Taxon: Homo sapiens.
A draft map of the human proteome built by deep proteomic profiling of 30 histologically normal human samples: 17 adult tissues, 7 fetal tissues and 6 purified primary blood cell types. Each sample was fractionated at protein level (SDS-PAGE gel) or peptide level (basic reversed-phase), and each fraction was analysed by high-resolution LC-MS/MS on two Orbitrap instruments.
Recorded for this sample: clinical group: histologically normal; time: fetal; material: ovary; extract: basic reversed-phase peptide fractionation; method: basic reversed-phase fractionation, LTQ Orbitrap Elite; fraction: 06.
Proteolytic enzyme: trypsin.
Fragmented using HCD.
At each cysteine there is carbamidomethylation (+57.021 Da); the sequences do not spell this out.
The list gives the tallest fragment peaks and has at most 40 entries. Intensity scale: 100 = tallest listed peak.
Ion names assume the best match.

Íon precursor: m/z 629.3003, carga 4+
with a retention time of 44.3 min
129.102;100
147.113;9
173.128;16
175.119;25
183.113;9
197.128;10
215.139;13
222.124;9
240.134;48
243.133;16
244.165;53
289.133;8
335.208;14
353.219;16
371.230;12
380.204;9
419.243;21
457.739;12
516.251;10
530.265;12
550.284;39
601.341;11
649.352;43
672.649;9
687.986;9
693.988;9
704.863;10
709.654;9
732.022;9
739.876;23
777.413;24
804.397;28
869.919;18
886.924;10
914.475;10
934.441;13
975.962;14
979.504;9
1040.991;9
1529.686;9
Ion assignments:
- y1, 175.119
- y3, 419.243
- y4, 550.284
- y5, 649.352
- y6, 777.413
- y7, 914.475
- y7++, 457.739
- y12++, 739.876
- y13++, 804.397
- y14++, 869.919
- y15++, 934.441
- b3, 371.230
- y2-NH3, 289.133
- b2-H2O, 240.134
- b3-H2O, 353.219
- internal LE-CO, 215.139
- internal LE, 243.133
Proposed sequence: EKLEM[Oxidation]EMEAARHEHQVMLMR (0.98)
Modified residues: oxidation on M5
Elemental formula: C103H172N32O33S4
Calculated mass: 2513.1647 Da
Share of listed intensity explained: 50%
Cleavages seen: 11 of 19
Organism: Homo sapiens
Precursor neutral mass: 2513.172 Da
Stretches of unproven order: E1-L3, E4-M5, A9-E13, L18-M19